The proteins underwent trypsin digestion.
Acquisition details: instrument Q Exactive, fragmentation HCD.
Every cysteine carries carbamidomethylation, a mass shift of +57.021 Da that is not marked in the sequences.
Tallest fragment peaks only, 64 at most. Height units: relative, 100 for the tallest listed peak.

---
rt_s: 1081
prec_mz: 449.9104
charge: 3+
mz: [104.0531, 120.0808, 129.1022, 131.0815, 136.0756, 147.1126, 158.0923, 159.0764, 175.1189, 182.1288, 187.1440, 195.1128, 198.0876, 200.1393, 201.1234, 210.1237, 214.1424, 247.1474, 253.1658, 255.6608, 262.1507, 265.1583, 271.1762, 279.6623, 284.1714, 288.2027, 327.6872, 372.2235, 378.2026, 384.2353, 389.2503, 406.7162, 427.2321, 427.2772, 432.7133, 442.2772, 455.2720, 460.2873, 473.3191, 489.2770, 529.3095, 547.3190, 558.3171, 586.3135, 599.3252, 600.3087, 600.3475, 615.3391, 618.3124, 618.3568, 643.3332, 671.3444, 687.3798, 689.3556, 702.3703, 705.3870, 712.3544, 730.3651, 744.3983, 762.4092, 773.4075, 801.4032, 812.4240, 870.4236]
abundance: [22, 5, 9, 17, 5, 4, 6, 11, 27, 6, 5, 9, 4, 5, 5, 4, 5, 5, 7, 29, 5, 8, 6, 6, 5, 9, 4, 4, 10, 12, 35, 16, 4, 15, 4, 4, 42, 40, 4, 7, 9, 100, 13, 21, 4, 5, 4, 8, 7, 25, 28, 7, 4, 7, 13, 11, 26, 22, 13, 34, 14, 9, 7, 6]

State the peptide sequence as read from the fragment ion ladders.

The neutral mass calculated from the precursor m/z 449.9104 and charge 3+ is 1346.709 Da.

The y series goes from the C-terminus, and its starting value is water plus a proton (19.018):
y1 175.1189: +156.1011 = R
y2 288.2027: +113.0838 = L/I
y3 389.2503: +101.0476 = T
y4 460.2873: +71.0370 = A
y5 547.3190: +87.0317 = S
y6 618.3568: +71.0378 = A
y7 705.3870: +87.0302 = S
y8 762.4092: +57.0222 = G
Taking the last y ion from MH+ leaves 585.31 = an unassigned stretch

b ladder from the N-terminus, baseline proton = 1.007:
b 384.2353: +383.2280 = an unassigned stretch
b 455.2720: +71.0367 = A
b 586.3135: +131.0415 = M
b 643.3332: +57.0197 = G
b 730.3651: +87.0319 = S
b 801.4032: +71.0381 = A

The steps fix {383.2280}AMGSASATLR, where a mass stands for residues that they leave open. Read L as L or I.

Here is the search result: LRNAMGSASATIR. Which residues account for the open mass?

383.2280 Da is LRN, whose residues add up to 383.228.
The whole peptide comes to 1346.709 Da, against 1346.709 measured.

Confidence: 99%
Peaks accounted for:
175.1189: y1
288.2027: y2
389.2503: y3
460.2873: y4
547.3190: y5
618.3568: y6
705.3870: y7
762.4092: y8
384.2353: b3
455.2720: b4
586.3135: b5
643.3332: b6
730.3651: b7
801.4032: b8
158.0923: y1-NH3
271.1762: y2-NH3
372.2235: y3-NH3
442.2772: y4-H2O
529.3095: y5-H2O
265.1583: y5-H2O^2+
600.3475: y6-H2O
687.3798: y7-H2O
744.3983: y8-H2O
253.1658: b2-NH3
712.3544: b7-H2O
870.4236: b9-H2O
427.2772: a4
558.3171: a5
615.3391: a6
702.3703: a7
773.4075: a8
131.0815: internal-SA-CO
159.0764: internal-SA
104.0531: imm. M